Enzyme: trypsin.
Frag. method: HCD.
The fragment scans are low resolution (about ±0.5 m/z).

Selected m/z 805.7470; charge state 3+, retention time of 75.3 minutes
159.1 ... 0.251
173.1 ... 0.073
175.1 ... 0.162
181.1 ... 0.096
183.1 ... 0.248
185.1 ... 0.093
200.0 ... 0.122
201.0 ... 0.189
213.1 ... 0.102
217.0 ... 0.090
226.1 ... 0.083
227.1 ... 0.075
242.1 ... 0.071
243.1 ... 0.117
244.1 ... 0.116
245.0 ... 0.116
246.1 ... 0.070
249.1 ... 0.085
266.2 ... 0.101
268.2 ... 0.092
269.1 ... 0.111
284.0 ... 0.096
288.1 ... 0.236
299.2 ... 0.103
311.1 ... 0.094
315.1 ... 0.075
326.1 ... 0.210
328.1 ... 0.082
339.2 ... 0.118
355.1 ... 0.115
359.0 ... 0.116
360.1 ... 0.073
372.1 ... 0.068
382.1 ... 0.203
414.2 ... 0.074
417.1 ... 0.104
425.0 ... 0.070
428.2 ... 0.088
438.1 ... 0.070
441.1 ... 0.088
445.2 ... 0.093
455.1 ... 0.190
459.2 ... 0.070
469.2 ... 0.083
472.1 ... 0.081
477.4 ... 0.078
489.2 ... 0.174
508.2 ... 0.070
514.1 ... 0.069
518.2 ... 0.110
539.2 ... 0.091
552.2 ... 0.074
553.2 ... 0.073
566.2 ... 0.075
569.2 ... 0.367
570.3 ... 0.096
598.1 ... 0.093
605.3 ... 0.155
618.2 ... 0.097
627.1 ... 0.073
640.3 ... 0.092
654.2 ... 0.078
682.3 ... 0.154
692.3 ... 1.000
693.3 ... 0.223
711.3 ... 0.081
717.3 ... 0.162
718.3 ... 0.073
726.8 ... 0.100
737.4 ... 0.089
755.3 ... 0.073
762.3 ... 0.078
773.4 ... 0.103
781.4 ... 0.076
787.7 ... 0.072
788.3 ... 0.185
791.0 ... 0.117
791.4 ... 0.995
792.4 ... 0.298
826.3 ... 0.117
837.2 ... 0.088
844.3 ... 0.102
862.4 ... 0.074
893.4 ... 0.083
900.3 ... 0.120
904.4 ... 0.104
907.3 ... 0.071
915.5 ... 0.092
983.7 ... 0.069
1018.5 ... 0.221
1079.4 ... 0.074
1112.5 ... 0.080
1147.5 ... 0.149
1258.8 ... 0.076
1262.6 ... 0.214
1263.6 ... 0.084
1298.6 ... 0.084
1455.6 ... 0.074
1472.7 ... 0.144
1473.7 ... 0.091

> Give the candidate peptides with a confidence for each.
* GAASLSEIDVPLDENIVSSTEIR, 99%

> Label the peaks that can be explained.
175.1 -> y1+, 200.0 -> b3+, 269.1 -> b4-H2O+, 288.1 -> y2+, 382.1 -> b5-H2O+, 417.1 -> y3+, 459.2 -> a6+, 469.2 -> b6-H2O+, 518.2 -> y4+, 605.3 -> y5+, 692.3 -> y6+, 693.3 -> y6+ iso1, 711.3 -> b8-H2O+, 737.4 -> y13++, 773.4 -> y7-H2O+, 791.4 -> y7+, 792.4 -> y7+ iso1, 826.3 -> b9-H2O+, 844.3 -> b9+ or y15++, 862.4 -> b17++, 900.3 -> y16++, 904.4 -> y8+, 915.5 -> a10+, 1018.5 -> y9+, 1147.5 -> y10+, 1262.6 -> y11+, 1263.6 -> y11+ iso1, 1472.7 -> y13+, 1473.7 -> y13+ iso1

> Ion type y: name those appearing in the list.
y1, y2, y3, y4, y5, y6, y7, y8, y9, y10, y11, y13 and y16.

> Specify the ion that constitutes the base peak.
mz=692.3; ion=y6+; description=the last 6 residues (SSTEIR), charge 1+

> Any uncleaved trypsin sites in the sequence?
No, none.

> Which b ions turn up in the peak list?
b3 and b17.